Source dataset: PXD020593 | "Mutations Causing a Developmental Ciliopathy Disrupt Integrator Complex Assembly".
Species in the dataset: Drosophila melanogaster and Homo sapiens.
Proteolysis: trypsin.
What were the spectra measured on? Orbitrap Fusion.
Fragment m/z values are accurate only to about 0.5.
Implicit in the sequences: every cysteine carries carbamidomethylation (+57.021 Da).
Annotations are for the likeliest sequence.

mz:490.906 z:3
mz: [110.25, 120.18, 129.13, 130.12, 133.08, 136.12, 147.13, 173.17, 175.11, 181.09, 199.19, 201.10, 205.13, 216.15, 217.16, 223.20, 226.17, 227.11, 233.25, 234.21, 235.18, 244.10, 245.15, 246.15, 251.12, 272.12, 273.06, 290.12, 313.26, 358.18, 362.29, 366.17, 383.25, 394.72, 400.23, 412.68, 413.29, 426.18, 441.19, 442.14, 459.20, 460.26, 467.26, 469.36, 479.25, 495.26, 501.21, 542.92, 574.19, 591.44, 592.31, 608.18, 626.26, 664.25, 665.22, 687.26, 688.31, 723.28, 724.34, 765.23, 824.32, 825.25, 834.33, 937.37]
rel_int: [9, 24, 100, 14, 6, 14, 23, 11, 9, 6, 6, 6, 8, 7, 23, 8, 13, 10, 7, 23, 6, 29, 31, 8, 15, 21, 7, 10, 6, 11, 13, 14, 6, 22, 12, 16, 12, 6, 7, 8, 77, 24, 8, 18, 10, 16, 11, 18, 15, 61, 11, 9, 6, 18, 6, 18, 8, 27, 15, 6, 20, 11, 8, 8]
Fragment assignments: {"y1 +K": 147.13, "y2 +S": 234.21, "y4 +PQ": 459.20, "y5 +D": 574.19, "y6 +I": 687.26, "y7 +H": 824.32, "y7^2": 412.68, "y8 +L": 937.37, "y8^2": 469.36, "y8^3": 313.26, "y9^2 +F": 542.92, "y10^2 +P": 591.44, "b2 +EC": 290.12, "y1-H2O": 129.13, "y2-H2O": 216.15, "y4-H2O": 441.19, "y3 or y9^3": 362.29, "y4 13C": 460.26, "y6 13C": 688.31, "y7 13C": 825.25}
Leading candidate: ECPFLHIDPQSK (confidence 0.99)
PTMs: only the fixed ones; Theoretical neutral mass: 1469.6973 Da; Intensity explained: 47%; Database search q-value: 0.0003; Source protein: Cleavage and polyadenylation specificity factor subunit 4 (Clp, Q9VPT8); Position in protein: 111-122; Species: Drosophila melanogaster; Residues the ladder does not order: E1-C2, P9-Q10